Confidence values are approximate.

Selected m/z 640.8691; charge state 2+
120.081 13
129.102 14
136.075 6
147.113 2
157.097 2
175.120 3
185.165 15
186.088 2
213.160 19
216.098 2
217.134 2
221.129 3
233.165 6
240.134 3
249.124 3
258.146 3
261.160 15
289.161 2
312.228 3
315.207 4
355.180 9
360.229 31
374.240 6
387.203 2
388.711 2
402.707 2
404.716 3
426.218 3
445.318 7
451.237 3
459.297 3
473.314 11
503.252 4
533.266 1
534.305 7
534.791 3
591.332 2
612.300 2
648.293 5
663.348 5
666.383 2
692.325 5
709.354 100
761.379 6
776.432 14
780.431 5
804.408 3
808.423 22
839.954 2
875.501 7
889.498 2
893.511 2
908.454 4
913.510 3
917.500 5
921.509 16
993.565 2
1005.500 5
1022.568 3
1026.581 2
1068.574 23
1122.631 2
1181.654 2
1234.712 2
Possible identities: {"VLFLVPWHNR": 0.99}
Modifications: none
Formula: C63H93N17O12
Calculated monoisotopic mass: 1279.7190 Da
Mass error: +3.7 ppm
From protein: Glycerol-3-phosphate dehydrogenase (Celly_0790, F0RCE5)
Location: 279-288
Observed mass: 1279.724 Da
What each peak is:
120.081 13 imm. F
129.102 14 ?
136.075 6 ?
147.113 2 ?
157.097 2 ?
175.120 3 y1
185.165 15 a2
186.088 2 ?
213.160 19 b2
216.098 2 ?
217.134 2 ?
221.129 3 ?
233.165 6 int(LF-28)
240.134 3 ?
249.124 3 ?
258.146 3 ?
261.160 15 int(LF)
289.161 2 y2
312.228 3 ?
315.207 4 ?
355.180 9 y5(2+)
360.229 31 b3
374.240 6 ?
387.203 2 ?
388.711 2 ?
402.707 2 ?
404.716 3 y6(2+)
426.218 3 y3
445.318 7 a4
451.237 3 ?
459.297 3 ?
473.314 11 b4
503.252 4 ?
533.266 1 ?
534.305 7 ?
534.791 3 y8(2+)
591.332 2 y9(2+)
612.300 2 y4
648.293 5 ?
663.348 5 ?
666.383 2 ?
692.325 5 y5-17
709.354 100 y5
761.379 6 ?
776.432 14 ?
780.431 5 ?
804.408 3 ?
808.423 22 y6
839.954 2 ?
875.501 7 ?
889.498 2 ?
893.511 2 ?
908.454 4 ?
913.510 3 ?
917.500 5 ?
921.509 16 y7
993.565 2 ?
1005.500 5 ?
1022.568 3 ?
1026.581 2 ?
1068.574 23 y8
1122.631 2 ?
1181.654 2 y9
1234.712 2 ?
Likely interfering peptide: YKDHLFLPFLDNTNGK (3+, m/z 641.33): 147.113 is y1, 533.266 is y5, 648.293 is y6, 761.379 is y7, 804.408 is b6, 908.454 is y8, 1005.500 is y9

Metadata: The study covers Cellulophaga lytica and Pseudosulfitobacter pseudonitzschiae. Conditions of this sample: material: cells from agar colonies; medium: RMAR agar (1.2% agar). Protease for the digest: trypsin. Acquired on Orbitrap Exploris 480 with HCD.